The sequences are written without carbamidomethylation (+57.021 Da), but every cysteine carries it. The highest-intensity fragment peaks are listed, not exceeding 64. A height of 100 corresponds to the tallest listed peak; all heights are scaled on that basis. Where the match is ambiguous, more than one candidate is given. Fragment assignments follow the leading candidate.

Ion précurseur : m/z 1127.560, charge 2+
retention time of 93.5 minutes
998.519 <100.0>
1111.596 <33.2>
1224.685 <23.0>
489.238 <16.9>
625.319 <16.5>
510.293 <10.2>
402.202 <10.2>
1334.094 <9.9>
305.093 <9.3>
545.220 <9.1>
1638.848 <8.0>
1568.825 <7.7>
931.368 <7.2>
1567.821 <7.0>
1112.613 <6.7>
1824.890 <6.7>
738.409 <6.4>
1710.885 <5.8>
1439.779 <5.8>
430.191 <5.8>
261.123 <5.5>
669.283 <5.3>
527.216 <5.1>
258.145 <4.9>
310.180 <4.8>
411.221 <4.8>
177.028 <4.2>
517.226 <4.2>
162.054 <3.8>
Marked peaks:
y2+ 310.18
y4+ 510.29
y5+ 625.32
y6+ 738.41
y8+ 998.52
y9+ 1111.60
y10+ 1224.69
y13+ 1567.82
y14+ 1638.85
b5+ 430.19
b6+ 545.22
b10+ 931.37
b6-H2O+ 527.22
b8-H2O+ 669.28
a6+ 517.23
int SGL 258.15
int PY 261.12
int PYLD 489.24
y13+ M+1 1568.83
Possible identities:
  N[+0.9840]GSGLDAAEDVLLPYLDSLYK 95%
Formula: C101H156N22O36 | Intensity explained: 81% | Backbone bonds with an ion: 12 of 20 | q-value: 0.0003 | Measured neutral mass: 2253.105 Da

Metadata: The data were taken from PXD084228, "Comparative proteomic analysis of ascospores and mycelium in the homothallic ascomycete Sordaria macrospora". Sample source (organism): Sordaria macrospora. Sample details: genotype: wild type; medium: SWG medium. The enzyme used for digestion was trypsin. Fragmentation was carried out by HCD, with Q Exactive HF as the instrument.